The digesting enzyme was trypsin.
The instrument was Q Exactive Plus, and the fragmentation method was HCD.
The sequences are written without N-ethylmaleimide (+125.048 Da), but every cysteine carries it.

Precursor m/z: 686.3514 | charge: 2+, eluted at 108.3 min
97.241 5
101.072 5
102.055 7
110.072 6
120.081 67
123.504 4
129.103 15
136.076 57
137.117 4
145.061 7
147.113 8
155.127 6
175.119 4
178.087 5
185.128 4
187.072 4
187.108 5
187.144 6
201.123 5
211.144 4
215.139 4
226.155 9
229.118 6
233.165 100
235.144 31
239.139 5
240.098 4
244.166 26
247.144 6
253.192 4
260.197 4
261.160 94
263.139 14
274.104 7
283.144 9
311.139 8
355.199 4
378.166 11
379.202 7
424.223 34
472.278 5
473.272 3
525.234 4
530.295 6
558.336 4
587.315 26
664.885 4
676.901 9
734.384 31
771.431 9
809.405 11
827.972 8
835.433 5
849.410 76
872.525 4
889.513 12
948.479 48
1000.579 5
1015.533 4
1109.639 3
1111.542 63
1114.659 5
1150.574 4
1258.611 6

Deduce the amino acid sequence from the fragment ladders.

The precursor at m/z 686.3514, charge 2+, has a neutral mass of 1370.688 Da.

y series, read from the C-terminus, beginning at water plus a proton (19.018):
y1 147.113: +128.095 = K
y2 244.166: +97.053 = P
y4 473.272: +229.106 = a gap that fits Q + T (order open)
y5 530.295: +57.023 = G
y6 587.315: +57.020 = G
y7 734.384: +147.069 = F
y8 849.410: +115.026 = D
y9 948.479: +99.069 = V
y10 1111.542: +163.063 = Y
y11 1258.611: +147.069 = F
From the last y ion to the intact peptide (MH+): 113.08 = L/I

b series from the N-terminal end, starting value H+ (1.007):
b2 261.160: +260.153 = a gap that fits F + L/I (order open)
b3 424.223: +163.063 = Y

These singly charged ions give only part of the sequence: LFYVDFGG[229.106]PK. L = Leu or Ile.

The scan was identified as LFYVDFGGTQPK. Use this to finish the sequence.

229.106 Da is TQ, whose residues add up to 229.106.
Whole peptide: calculated 1370.687 Da, measured 1370.688.

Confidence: almost certain, 99%
Peak identities:
147.113  y1
244.166  y2
473.272  y4
530.295  y5
587.315  y6
734.384  y7
849.410  y8
948.479  y9
1111.542  y10
1258.611  y11
261.160  b2
424.223  b3
129.103  y1-H2O
226.155  y2-H2O
355.199  y3-NH3
233.165  a2
235.144  internal YV-CO
263.139  internal YV
283.144  internal FY-CO
311.139  internal FY
378.166  internal YVD
525.234  internal FYVD
101.072  Imm-Q
120.081  Imm-F
136.076  Imm-Y
Probably co-isolated: VELDHLGAVTDVSYSPDLK/3 at m/z 686.69, with b2 229.118, y2 260.197, y4 472.278, y7 809.405, b8 835.433, b11 1150.574